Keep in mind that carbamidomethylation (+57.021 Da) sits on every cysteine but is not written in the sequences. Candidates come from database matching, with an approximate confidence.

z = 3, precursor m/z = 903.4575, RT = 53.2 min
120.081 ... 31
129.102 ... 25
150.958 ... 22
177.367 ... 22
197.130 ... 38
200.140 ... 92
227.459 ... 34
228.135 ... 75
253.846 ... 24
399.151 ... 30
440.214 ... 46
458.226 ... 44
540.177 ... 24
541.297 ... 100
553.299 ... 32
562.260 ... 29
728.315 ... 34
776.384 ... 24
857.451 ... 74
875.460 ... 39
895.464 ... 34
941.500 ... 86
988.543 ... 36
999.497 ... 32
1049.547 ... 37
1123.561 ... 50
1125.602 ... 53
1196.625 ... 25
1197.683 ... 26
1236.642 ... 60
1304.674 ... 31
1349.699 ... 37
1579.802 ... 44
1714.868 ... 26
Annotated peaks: y18 2+ at 941.500, y16 2+ at 857.451, y10 at 1125.602, y8 at 875.460, b2 at 197.130, y20 2+ at 1049.547, y9 at 988.543, F immonium at 120.081, int(PADD) at 399.151, y11 at 1196.625
What it could be:
  VPADDLTDPAPATTFAHLDANTVLSR - 90%
Modifications: none | Mass error: +2.0 ppm | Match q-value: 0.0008 | Measured neutral mass: 2707.351 Da | Termini: one end was not made by the enzyme | Order taken from the database: V1-P2, A3-L6, T7-D8, P9-A10, P11-F15, D19-R26

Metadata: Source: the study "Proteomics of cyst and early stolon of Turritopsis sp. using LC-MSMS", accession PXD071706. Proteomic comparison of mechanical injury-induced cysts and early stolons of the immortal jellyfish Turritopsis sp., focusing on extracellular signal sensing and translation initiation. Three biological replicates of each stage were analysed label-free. Recorded for this sample: organism: Turritopsis sp; material: cyst; treatment: mechanical injury. Proteins were proteolysed with trypsin. Instrument: LTQ Orbitrap, HCD.